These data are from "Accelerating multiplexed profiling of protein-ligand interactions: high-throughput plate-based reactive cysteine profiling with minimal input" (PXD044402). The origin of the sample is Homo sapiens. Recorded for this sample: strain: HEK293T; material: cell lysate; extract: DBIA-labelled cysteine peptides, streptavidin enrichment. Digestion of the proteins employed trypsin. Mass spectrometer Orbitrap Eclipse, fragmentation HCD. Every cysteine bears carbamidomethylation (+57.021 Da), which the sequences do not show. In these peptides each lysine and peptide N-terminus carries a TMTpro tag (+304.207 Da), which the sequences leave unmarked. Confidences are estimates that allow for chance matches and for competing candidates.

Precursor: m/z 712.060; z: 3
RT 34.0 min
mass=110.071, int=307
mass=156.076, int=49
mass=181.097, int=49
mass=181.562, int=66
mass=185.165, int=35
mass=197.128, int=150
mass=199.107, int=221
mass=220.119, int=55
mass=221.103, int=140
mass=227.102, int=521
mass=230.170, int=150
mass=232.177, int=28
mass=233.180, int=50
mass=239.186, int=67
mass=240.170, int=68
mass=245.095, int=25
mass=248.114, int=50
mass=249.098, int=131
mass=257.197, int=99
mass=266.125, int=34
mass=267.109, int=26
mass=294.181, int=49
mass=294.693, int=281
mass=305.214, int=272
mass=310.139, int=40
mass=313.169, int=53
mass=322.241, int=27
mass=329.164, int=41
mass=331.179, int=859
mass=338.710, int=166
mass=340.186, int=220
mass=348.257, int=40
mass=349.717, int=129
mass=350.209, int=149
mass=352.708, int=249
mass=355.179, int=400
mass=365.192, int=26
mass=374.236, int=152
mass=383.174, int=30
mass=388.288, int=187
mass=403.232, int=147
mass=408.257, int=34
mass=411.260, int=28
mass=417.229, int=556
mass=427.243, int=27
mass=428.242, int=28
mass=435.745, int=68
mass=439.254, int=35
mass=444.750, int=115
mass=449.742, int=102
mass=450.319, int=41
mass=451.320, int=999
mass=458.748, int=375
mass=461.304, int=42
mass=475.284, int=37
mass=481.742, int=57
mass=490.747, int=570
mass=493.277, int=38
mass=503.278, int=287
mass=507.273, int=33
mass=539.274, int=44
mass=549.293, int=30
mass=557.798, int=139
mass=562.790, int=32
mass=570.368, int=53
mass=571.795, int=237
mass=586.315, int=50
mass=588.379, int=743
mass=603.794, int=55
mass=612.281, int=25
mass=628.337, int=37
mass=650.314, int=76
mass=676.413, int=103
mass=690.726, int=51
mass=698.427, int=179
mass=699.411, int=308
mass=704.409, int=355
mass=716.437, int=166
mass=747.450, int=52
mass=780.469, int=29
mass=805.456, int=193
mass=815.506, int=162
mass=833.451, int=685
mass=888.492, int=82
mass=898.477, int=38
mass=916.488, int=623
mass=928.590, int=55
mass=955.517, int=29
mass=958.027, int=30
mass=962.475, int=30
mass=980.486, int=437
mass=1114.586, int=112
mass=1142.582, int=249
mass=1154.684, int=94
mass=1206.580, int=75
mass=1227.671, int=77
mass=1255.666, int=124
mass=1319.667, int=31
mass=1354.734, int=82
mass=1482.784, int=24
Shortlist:
1. VRCEMPELVQHK (90%)
Mods: only the fixed ones | Chemical formula: C80[13C]14H158N22[15N]4O25S2 | Measured neutral mass: 2133.158 Da | Termini: one end was not made by the enzyme | Order taken from the database: V1-M5
Annotated peaks: 451.32 is y1+, 588.38 is y2+, 490.75 is b5++, 699.41 is y3-NH3+, 110.07 is imm. H, 294.69 is y2++, 305.21 is cleaved tag, 340.19 is int(PEL), 698.43 is y3-H2O+, 716.44 is y3+, 815.51 is y4+, 350.21 is y3-NH3++, 1154.68 is y7+, 481.74 is b5-H2O++, 928.59 is y5+, 603.79 is b7++, 570.37 is y2-H2O+, 539.27 is b6++, 439.25 is int(PELV), 408.26 is y4++, 1319.67 is b8+, 365.19 is int(VQH)